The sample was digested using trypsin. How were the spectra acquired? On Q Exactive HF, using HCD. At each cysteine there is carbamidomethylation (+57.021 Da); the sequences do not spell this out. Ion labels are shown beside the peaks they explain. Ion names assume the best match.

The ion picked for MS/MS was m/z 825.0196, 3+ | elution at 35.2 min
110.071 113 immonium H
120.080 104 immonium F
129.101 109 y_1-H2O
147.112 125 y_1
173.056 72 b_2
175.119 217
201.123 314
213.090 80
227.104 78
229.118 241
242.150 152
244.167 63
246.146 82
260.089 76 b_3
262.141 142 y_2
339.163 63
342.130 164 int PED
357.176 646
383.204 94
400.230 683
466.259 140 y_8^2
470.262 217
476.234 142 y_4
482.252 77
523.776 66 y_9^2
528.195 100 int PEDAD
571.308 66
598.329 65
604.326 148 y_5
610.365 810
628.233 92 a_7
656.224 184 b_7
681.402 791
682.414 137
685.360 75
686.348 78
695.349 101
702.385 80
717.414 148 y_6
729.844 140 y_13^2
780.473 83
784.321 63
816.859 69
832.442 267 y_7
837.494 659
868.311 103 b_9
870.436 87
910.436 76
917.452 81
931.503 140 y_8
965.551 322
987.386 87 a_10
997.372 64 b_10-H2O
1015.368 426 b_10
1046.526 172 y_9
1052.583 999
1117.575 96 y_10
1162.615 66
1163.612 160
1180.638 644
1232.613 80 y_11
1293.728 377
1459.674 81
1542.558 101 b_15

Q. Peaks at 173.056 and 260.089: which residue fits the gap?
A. For a gap of 87.033, the match is serine (S), with residue mass 87.032.

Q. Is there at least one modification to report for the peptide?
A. No, none.

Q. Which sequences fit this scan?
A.
- DGSGDSHPDFPEDADVDLKDVDK (confidence 99%)